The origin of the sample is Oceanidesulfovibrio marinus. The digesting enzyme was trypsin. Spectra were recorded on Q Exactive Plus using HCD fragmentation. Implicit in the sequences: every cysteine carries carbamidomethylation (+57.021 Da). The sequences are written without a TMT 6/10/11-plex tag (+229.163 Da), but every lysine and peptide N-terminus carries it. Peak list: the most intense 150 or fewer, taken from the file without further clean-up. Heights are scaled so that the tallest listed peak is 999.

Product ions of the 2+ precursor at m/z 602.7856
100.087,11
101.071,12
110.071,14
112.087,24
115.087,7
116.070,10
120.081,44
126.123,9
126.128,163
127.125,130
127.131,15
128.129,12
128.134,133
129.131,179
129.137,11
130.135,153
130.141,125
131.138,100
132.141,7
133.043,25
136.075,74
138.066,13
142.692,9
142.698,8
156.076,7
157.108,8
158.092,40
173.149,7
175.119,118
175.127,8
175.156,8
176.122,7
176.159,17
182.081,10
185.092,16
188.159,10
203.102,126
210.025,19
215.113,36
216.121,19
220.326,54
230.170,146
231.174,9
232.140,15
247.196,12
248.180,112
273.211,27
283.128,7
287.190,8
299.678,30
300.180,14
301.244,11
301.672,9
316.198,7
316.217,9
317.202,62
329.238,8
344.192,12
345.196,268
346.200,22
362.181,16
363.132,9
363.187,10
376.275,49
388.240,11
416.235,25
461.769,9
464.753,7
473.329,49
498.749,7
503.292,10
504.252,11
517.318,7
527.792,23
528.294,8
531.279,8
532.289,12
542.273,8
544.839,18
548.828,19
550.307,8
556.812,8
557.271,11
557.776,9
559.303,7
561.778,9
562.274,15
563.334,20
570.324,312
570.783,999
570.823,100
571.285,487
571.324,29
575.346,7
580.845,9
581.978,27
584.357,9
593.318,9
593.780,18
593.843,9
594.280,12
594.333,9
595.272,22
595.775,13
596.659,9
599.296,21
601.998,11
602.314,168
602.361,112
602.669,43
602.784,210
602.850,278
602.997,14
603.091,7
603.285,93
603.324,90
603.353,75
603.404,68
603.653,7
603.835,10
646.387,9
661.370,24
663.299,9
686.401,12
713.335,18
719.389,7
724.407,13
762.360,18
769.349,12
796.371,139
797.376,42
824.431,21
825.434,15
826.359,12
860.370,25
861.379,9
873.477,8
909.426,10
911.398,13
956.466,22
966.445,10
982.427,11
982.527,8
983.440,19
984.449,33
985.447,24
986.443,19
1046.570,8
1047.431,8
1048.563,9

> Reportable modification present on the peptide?
Yes, this peptide carries deamidation on N1 and oxidation on M2.

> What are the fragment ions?
175.119 y1, 232.140 y2, 542.273 y4, 713.335 y6, 860.370 y7, 345.196 b1, 663.299 b4, 826.359 b5, 157.108 y1-H2O, 158.092 y1-NH3, 215.113 y2-NH3, 362.181 y3-NH3, 796.371 y7-CH4SO, 599.296 b4-CH4SO, 762.360 b5-CH4SO, 909.426 b6-CH4SO, 966.445 b7-CH4SO, 317.202 a1, 570.783 p-CH4SO²⁺, 593.780 p-H2O²⁺, 602.784 p²⁺, 112.087 R-NH3 immonium, 120.081 F immonium, 136.075 Y immonium, 230.170 whole tag, 126.123 reporter, 126.128 reporter, 127.125 reporter, 127.131 reporter, 128.129 reporter, 128.134 reporter, 129.131 reporter, 129.137 reporter, 130.135 reporter, 130.141 reporter, 131.138 reporter, 132.141 reporter isotope, 176.122 y1 isotope, 231.174 whole tag isotope, 346.200 b1 isotope, 571.285 p-CH4SO²⁺ isotope, 594.280 p-H2O²⁺ isotope, 797.376 y7-CH4SO isotope, 861.379 y7 isotope

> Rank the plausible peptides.
N(+0.98)M(+15.99)GNYFGR
Match confidence: high, 99%